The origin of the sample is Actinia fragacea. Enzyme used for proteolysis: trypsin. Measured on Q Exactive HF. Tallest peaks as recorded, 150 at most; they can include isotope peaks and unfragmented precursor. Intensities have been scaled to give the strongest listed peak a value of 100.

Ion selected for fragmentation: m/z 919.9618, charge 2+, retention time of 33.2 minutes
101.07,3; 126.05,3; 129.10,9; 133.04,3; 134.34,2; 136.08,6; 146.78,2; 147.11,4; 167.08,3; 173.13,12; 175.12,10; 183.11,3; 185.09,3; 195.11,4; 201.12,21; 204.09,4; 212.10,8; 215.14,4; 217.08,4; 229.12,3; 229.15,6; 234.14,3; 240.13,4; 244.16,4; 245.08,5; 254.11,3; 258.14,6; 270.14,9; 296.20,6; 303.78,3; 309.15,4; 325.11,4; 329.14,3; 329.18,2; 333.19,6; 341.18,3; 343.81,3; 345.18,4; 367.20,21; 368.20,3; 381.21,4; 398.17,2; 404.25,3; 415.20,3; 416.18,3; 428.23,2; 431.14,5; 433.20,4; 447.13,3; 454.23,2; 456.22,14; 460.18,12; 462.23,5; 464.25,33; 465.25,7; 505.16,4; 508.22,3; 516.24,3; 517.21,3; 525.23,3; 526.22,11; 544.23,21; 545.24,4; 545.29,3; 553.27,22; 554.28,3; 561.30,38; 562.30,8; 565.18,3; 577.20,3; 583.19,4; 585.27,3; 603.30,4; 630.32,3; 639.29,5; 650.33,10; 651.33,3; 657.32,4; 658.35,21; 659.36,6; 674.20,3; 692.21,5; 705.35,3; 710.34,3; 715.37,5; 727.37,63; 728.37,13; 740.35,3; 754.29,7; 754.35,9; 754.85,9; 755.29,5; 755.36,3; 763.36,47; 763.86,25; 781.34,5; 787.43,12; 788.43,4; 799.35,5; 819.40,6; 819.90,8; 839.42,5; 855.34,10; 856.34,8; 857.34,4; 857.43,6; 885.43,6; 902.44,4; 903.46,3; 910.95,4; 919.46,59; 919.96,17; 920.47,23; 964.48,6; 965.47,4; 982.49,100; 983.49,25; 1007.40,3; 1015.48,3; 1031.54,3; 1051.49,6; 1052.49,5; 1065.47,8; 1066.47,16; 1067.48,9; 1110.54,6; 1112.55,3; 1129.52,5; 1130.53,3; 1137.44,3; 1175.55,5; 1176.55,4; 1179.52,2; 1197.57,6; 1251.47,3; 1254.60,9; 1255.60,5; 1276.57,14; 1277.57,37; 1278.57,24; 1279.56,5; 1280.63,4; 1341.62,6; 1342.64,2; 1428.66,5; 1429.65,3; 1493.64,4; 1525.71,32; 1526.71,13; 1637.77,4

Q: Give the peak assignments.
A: y1 +R = 175.12 | y3 +GT = 333.19 | y4 +E = 462.23 | y6 +PA = 630.32 | y7 +P = 727.37 | y9 +GT = 885.43 | y10 +P = 982.49 | y11 +Q = 1110.54 | y12 +S = 1197.57 | y13 +G = 1254.60 | y14 +S = 1341.62 | y15 +S = 1428.66 | y16 +P = 1525.71 | y16++ = 763.36 | y17++ +I = 819.90 | b2 +IS = 201.12 | b9 = 857.43 | b12 +PGT = 1112.55 | y7-NH3 = 710.34 | y10-H2O = 964.48 | y16-H2O++ = 754.35 | b2-H2O = 183.11 | b3-H2O = 296.20 | b9-H2O = 839.42 | a2 = 173.13 | p-H2O++ = 910.95 | p++ = 919.96 | int(PS-H2O) = 167.08 | int(PS) = 185.09 | int(PP) = 195.11 | int(PSSG) = 329.14 | int(TPPA) = 367.20 | int(PSSGS) = 416.18 | int(PSSGSQ) = 544.23 | imm(Q) = 101.07 | int(TPPA) iso1 = 368.20 | int(PSSGSQ) iso1 = 545.24 | y7 iso1 = 728.37 | y16-H2O++ iso1 = 754.85 | y16-H2O++ iso2 = 755.36 | y16++ iso1 = 763.86 | p++ iso1 = 920.47 | y10 iso1 = 983.49 | y13 iso1 = 1255.60 | y14 iso1 = 1342.64 | y15 iso1 = 1429.65 | y16 iso1 = 1526.71

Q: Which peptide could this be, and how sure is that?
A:
  ISIPSSGSQPGTPPAEGTR	99%

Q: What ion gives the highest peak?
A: mz=982.49; ion=y10; description=the last 10 residues (PGTPPAEGTR), charge 1+

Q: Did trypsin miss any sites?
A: There are none.

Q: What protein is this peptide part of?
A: Apoptotic chromatin condensation inducer in the nucleus-like isoform X1 (LOC116289686, A0A6P8H7U3, Actinia tenebrosa), residues 587 to 605.